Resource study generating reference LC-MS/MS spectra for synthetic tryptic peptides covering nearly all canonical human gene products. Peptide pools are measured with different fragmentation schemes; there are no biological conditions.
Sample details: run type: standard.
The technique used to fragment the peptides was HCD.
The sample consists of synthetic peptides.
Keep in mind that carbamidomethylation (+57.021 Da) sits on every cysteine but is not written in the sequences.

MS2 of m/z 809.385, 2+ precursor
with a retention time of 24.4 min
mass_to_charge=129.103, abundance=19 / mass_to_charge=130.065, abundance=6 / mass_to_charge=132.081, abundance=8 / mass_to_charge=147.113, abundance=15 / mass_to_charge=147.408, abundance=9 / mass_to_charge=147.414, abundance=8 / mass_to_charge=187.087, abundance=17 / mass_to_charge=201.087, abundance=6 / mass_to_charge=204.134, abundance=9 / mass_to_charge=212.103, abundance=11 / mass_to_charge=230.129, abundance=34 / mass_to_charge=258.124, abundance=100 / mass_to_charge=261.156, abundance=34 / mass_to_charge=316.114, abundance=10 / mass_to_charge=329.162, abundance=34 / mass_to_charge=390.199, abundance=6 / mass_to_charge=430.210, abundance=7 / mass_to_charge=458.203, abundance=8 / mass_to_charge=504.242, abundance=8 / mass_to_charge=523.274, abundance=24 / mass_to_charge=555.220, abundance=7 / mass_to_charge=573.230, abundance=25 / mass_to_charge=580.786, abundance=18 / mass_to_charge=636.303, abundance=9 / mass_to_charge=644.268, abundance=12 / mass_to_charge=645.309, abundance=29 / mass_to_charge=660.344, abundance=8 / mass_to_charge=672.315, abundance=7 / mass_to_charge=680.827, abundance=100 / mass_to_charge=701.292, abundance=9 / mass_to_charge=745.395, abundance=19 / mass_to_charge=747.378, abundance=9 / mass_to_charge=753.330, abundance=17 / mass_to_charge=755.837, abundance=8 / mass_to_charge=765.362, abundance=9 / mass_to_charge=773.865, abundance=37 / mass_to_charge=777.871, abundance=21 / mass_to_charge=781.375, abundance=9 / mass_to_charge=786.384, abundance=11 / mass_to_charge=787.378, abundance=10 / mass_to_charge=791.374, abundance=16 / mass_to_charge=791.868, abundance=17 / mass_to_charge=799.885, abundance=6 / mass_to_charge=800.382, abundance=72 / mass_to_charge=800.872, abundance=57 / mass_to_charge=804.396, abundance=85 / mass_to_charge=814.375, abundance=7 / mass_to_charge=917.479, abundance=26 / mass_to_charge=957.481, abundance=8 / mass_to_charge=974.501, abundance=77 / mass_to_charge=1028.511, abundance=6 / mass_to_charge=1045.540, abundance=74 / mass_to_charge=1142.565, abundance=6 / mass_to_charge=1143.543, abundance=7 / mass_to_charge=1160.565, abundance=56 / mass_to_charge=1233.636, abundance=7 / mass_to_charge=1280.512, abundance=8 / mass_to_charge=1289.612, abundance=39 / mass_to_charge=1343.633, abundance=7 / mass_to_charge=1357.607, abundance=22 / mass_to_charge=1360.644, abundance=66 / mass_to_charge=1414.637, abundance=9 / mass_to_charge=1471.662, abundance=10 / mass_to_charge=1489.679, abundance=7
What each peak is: y1 (147.11) | y2 (204.13) | y3 (261.16) | y4 (390.20) | y5 (504.24) | y6 (660.34) | y7 (747.38) | y8 (804.40) | y9 (917.48) | y10 (974.50) | y11 (1045.54) | y11^2 (523.27) | y12 (1160.57) | y12^2 (580.79) | y13 (1289.61) | y13^2 (645.31) | y14 (1360.64) | y14^2 (680.83) | y15^2 (773.87) | b2 (258.12) | b3 (329.16) | b4 (458.20) | b5 (573.23) | b6 (644.27) | b7 (701.29) | b8 (814.38) | b13 (1357.61) | b14 (1414.64) | b15 (1471.66) | y1-18 (129.10) | y8-18 (786.38) | y8-17 (787.38) | y10-17 (957.48) | y11-17 (1028.51) | y12-18 (1142.57) | y12-17 (1143.54) | y13-18^2 (636.30) | y14-17^2 (672.32) | b5-18 (555.22) | a2 (230.13) | a4 (430.21) | prec-18^2 (800.38) | prec-17^2 (800.87) | internal AE (201.09) | internal AED (316.11)
Plausible peptides: {"AWAEDAGLGSRNEGGK": "99%"}
PTMs: none
Molecular formula: C67H104N22O25
Monoisotopic mass: 1616.7543 Da
Bonds covered: 15 of 15
Observed mass: 1616.755 Da